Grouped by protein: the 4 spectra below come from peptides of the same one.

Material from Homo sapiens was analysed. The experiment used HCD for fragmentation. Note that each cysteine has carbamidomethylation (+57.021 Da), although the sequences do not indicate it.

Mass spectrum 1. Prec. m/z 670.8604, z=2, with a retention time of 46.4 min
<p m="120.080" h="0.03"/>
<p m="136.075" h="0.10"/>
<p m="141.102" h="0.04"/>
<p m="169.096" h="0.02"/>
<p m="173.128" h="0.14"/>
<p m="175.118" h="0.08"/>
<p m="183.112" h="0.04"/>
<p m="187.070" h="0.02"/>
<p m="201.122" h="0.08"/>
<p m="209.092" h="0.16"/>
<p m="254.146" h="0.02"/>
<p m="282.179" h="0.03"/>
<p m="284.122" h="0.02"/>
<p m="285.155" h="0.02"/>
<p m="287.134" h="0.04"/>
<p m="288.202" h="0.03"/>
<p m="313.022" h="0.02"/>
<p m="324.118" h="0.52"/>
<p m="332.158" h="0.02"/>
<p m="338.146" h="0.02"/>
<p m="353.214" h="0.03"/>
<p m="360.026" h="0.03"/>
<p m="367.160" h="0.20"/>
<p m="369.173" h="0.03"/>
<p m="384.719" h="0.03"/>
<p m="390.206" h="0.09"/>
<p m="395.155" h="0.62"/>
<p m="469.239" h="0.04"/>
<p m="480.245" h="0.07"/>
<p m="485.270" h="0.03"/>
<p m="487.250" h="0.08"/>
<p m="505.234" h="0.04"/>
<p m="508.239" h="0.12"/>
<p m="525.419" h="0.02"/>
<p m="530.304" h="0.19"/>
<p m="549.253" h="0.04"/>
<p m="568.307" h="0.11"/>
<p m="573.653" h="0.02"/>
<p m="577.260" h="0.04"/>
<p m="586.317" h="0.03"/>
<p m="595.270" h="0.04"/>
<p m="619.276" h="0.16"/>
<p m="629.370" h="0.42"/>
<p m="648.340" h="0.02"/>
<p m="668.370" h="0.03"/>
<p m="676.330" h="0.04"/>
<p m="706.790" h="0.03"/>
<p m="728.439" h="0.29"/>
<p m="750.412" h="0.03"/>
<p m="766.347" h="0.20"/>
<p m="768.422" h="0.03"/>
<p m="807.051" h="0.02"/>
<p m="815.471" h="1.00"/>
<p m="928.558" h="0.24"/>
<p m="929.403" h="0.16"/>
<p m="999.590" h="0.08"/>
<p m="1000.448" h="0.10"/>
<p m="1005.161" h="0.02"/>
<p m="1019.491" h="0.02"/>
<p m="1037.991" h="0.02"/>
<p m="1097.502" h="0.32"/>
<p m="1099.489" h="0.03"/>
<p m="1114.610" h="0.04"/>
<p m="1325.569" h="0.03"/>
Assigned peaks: 175.118 -> y1 +R; 288.202 -> y2 +L; 530.304 -> y4 +NQ; 629.370 -> y5 +V; 728.439 -> y6 +V; 815.471 -> y7 +S; 928.558 -> y8 +L; 999.590 -> y9 +A; 1114.610 -> y10 +D; 209.092 -> b2-H2O; 324.118 -> b3-H2O; 395.155 -> b4-H2O; 508.239 -> b5-H2O; 595.270 -> b6-H2O; 173.128 -> int(LS-CO); 183.112 -> int(LS-H2O); 187.070 -> int(DA); 201.122 -> int(LS); 284.122 -> int(PDA)
Assignment: EPDALSVVNQLR
How sure: 0.99

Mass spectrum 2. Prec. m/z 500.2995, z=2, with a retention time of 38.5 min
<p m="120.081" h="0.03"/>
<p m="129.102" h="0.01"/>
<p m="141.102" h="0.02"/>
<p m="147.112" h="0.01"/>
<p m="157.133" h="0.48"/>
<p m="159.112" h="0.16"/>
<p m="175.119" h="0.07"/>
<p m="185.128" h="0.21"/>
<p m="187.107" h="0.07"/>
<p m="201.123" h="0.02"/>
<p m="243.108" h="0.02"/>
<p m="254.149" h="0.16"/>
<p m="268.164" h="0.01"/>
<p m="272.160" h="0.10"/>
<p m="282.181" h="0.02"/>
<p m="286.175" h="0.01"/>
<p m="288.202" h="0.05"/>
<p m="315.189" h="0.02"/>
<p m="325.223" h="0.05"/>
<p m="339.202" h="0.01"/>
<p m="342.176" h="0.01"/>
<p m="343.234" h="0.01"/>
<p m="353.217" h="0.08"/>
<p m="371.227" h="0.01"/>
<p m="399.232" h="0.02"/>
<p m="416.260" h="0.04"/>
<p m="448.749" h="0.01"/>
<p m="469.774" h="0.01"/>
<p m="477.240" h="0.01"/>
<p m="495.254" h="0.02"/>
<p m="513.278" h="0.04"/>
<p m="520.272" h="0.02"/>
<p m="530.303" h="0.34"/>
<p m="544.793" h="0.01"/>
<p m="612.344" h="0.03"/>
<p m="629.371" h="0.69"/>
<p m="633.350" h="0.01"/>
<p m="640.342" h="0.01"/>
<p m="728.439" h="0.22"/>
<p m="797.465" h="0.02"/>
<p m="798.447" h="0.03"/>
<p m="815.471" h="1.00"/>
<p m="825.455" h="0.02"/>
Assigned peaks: 175.119 -> y1 +R; 288.202 -> y2 +L; 416.260 -> y3 +Q; 530.303 -> y4 +N; 629.371 -> y5 +V; 315.189 -> y5^2+; 728.439 -> y6 +V; 815.471 -> y7 +S; 185.128 -> b2 +AL; 272.160 -> b3 +S; 371.227 -> b4 +V; 399.232 -> y3-NH3; 513.278 -> y4-NH3; 612.344 -> y5-NH3; 797.465 -> y7-H2O; 798.447 -> y7-NH3; 254.149 -> b3-H2O; 353.217 -> b4-H2O; 157.133 -> a2; 343.234 -> a4; 159.112 -> int(SV-CO); 187.107 -> int(SV); 201.123 -> int(LS); 243.108 -> int(NQ); 268.164 -> int(SVV-H2O); 286.175 -> int(SVV); 342.176 -> int(VNQ)
Assignment: ALSVVNQLR
How sure: 0.99

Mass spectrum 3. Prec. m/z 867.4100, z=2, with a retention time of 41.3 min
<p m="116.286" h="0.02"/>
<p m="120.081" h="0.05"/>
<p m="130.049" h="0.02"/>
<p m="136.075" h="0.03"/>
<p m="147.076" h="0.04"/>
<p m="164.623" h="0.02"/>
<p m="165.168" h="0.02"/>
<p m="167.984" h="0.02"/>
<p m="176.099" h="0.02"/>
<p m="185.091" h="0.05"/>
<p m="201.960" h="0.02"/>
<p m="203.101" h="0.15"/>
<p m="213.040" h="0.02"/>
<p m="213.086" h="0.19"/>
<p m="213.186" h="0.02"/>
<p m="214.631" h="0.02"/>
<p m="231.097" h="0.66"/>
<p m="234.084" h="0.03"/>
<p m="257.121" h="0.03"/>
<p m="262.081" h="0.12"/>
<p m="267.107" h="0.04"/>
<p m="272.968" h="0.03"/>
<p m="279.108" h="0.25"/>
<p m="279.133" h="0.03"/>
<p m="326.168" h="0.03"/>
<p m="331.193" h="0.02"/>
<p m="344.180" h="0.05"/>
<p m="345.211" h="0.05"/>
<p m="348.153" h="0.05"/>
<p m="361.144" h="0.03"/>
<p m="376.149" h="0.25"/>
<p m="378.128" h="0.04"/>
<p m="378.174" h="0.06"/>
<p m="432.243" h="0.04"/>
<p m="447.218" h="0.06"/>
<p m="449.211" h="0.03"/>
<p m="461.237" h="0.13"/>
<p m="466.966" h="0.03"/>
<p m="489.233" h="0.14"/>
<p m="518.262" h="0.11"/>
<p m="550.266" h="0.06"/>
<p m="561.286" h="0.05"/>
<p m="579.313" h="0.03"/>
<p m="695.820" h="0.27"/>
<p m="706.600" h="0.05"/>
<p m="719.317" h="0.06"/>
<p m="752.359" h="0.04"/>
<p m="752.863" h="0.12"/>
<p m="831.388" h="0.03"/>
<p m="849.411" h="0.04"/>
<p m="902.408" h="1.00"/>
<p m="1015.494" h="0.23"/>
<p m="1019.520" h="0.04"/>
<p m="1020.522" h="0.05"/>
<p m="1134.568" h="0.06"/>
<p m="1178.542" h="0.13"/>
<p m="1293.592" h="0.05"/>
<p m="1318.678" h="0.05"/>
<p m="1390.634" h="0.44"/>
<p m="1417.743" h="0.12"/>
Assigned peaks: 345.211 -> y3 +PTK; 432.243 -> y4 +S; 561.286 -> y5 +E; 902.408 -> y8 +PED; 1015.494 -> y9 +L; 1178.542 -> y10 +Y; 1293.592 -> y11 +D; 1390.634 -> y12 +P; 695.820 -> y12^2+; 752.359 -> y13^2+ +L; 231.097 -> b2 +TE; 344.180 -> b3 +L; 719.317 -> b6 +PDY; 213.086 -> b2-H2O; 326.168 -> b3-H2O; 203.101 -> a2; 185.091 -> int(SP); 376.149 -> int(PDY); 489.233 -> int(LPDY); 136.075 -> imm Y
Assignment: TELPDYLPEDESPTK
How sure: 0.99

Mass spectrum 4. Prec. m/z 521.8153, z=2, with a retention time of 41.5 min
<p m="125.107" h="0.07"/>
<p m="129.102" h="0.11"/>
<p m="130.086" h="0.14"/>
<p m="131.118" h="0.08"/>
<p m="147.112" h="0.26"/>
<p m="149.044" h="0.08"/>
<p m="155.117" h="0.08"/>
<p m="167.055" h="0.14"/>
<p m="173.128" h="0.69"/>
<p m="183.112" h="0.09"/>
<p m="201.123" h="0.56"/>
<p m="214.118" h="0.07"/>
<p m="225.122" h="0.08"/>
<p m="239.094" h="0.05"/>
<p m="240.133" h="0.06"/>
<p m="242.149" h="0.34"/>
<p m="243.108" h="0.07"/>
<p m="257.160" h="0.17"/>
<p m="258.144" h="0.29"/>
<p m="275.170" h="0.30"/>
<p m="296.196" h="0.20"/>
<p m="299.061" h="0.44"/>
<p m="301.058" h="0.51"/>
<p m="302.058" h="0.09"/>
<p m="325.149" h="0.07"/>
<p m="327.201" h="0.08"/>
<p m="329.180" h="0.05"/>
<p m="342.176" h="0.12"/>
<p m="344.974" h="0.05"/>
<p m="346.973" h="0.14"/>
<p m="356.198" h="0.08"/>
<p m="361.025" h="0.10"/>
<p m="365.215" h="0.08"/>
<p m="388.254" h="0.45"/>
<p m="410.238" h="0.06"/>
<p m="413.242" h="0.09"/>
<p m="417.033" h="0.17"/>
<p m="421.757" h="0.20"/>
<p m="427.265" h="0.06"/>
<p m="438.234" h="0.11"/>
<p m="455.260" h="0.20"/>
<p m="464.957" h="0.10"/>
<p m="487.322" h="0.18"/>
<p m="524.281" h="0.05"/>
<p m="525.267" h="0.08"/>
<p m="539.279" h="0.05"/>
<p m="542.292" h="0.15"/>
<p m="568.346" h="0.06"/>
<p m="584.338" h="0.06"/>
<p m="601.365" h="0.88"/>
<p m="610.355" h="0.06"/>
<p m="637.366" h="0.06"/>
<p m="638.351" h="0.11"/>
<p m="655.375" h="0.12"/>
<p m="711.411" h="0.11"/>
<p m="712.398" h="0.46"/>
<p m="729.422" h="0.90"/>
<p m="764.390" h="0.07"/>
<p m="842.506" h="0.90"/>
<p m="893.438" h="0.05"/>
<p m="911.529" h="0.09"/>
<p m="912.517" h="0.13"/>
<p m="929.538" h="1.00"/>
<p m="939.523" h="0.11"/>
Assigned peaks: 147.112 -> y1 +K; 275.170 -> y2 +Q; 388.254 -> y3 +I; 487.322 -> y4 +V; 601.365 -> y5 +N; 729.422 -> y6 +Q; 365.215 -> y6^2+; 842.506 -> y7 +L; 421.757 -> y7^2+; 929.538 -> y8 +S; 201.123 -> b2 +LS; 655.375 -> b6; 129.102 -> y1-H2O; 130.086 -> y1-NH3; 257.160 -> y2-H2O; 258.144 -> y2-NH3; 584.338 -> y5-NH3; 712.398 -> y6-NH3; 413.242 -> y7-NH3^2+; 911.529 -> y8-H2O; 912.517 -> y8-NH3; 183.112 -> b2-H2O; 296.196 -> b3-H2O; 539.279 -> b5-NH3; 637.366 -> b6-H2O; 638.351 -> b6-NH3; 173.128 -> a2; 214.118 -> int(NV); 242.149 -> int(LQ); 243.108 -> int(QN); 327.201 -> int(NVI); 329.180 -> int(SLQ); 342.176 -> int(QNV); 455.260 -> int(LQNV)
Assignment: LSLQNVIQK
How sure: 0.99

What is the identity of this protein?
Armadillo repeat-containing protein 1 (ARMC1, Q9NVT9).

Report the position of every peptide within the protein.
EPDALSVVNQLR (11-22), ALSVVNQLR (14-22), LSLQNVIQK (84-92), TELPDYLPEDESPTK (235-249).

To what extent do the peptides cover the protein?
36 of its 282 residues (13%).